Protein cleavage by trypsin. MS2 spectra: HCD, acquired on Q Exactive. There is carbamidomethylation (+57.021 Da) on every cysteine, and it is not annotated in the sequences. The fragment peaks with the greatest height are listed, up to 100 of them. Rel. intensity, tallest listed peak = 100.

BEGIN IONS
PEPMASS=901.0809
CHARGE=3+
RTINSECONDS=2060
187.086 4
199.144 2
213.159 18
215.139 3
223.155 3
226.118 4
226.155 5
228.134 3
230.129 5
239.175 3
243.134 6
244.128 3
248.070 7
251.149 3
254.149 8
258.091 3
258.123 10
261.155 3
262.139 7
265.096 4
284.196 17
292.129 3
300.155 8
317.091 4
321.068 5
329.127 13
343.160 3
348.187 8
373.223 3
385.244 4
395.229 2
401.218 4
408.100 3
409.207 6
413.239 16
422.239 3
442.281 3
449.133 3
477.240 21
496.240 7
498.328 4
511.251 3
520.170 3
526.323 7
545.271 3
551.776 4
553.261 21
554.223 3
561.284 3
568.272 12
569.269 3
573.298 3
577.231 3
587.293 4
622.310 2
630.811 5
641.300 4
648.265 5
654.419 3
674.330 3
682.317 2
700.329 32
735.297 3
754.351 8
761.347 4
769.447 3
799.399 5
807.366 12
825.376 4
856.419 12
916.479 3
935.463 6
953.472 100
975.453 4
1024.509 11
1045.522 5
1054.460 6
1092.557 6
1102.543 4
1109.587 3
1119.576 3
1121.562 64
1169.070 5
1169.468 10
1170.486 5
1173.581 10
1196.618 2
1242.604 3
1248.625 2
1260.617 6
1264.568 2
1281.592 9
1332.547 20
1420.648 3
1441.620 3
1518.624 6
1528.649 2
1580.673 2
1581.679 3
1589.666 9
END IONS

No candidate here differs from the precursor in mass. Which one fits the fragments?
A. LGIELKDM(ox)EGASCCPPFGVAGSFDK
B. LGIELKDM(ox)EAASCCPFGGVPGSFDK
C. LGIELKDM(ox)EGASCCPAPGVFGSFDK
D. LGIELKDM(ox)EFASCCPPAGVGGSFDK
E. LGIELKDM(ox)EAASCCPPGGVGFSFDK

LGIELKDM(ox)EGASCCPAPGVFGSFDK, candidate C. Matched b and y ions per candidate: 26 for A, 11 for B, 31 for C, 11 for D and 13 for E.

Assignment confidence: 0.99
Peak identities:
y2+	262.139
y3+	409.207
y4+	496.240
y5+	553.261
y6+	700.329
y7+	799.399
y8+	856.419
y9+	953.472
y9++	477.240
y10+	1024.509
y11+	1121.562
y11++	561.284
y12+	1281.592
y12++	641.300
y13+	1441.620
y14+	1528.649
b3+	284.196
b4+	413.239
b5+	526.323
b6+	654.419
b7+	769.447
b8+	916.479
b9+	1045.522
b10+	1102.543
b10++	551.776
b11+	1173.581
b11++	587.293
b12+	1260.617
b12++	630.811
b13+	1420.648
b14+	1580.673
y2-H2O+	244.128
y6-H2O+	682.317
y9-H2O+	935.463
y12-NH3+	1264.568
y15-H2O+	1581.679
b4-H2O+	395.229
b11-CH4SO+	1109.587
b12-CH4SO+	1196.618
b12-H2O+	1242.604
a4+	385.244
a5+	498.328
internal IE-CO	215.139
internal APG	226.118
internal IE	243.134
internal SC	248.070
internal PGV	254.149
internal CP	258.091
internal FGS	292.129
internal GIE	300.155
internal CC	321.068
internal CPA	329.127
internal PGVF	401.218
internal SCC	408.100
internal PAPGV	422.239
internal DM(ox)EG	449.133
internal PGVFGS	545.271